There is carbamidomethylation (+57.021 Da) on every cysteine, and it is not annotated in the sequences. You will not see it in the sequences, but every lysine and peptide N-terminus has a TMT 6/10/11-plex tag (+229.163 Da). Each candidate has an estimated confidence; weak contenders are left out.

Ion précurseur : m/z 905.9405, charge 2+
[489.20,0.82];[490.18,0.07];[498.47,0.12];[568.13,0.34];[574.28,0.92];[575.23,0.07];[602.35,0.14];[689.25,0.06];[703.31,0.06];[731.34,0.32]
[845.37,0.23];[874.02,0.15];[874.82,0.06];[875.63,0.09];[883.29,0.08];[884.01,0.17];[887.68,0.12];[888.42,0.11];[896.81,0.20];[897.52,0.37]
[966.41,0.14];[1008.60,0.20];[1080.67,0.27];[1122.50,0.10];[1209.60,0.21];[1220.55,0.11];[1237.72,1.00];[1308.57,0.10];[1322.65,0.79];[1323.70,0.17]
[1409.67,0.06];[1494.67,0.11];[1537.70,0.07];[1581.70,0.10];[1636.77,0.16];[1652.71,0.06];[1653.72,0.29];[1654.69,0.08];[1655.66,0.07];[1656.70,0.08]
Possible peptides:
* SGDIENYNDATQVR: 99%
Mods: only the fixed ones; Elemental formula: C72[13C]4H120N21[15N]O29; Calculated mass: 1809.8696 Da; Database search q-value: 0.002; Observed mass: 1809.866 Da; Order not fixed by the main ion series: G2-D3
Fragment ions:
| m/z | ion |
|---|---|
| 489.20 | b3 |
| 490.18 | b3 isotope |
| 574.28 | y5 |
| 575.23 | y5 isotope |
| 602.35 | b4 |
| 689.25 | y6 |
| 703.31 | a5 |
| 731.34 | b5 |
| 845.37 | b6 |
| 896.81 | precursor-H2O++ |
| 966.41 | y8 |
| 1008.60 | b7 |
| 1080.67 | y9 |
| 1122.50 | b8 |
| 1209.60 | y10 |
| 1220.55 | b9-NH3 |
| 1237.72 | b9 |
| 1308.57 | b10 |
| 1322.65 | y11 |
| 1323.70 | y11 isotope |
| 1409.67 | b11 |
| 1494.67 | y13 |
| 1537.70 | b12 |
| 1636.77 | b13 |

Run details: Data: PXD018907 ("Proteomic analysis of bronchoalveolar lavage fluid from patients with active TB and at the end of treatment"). Origin (species): Homo sapiens. Sample details: material: bronchoalveolar lavage fluid supernatant; mixed groups: active TB pretreatment and end of treatment in one TMT set; extract: albumin and IgG depleted, C18 StageTip fractionated peptides; fraction: fraction 1. The proteins were cleaved with trypsin. Acquired on Orbitrap Fusion Lumos with CID. Low-resolution MS/MS; allow 0.5 m/z on fragment masses.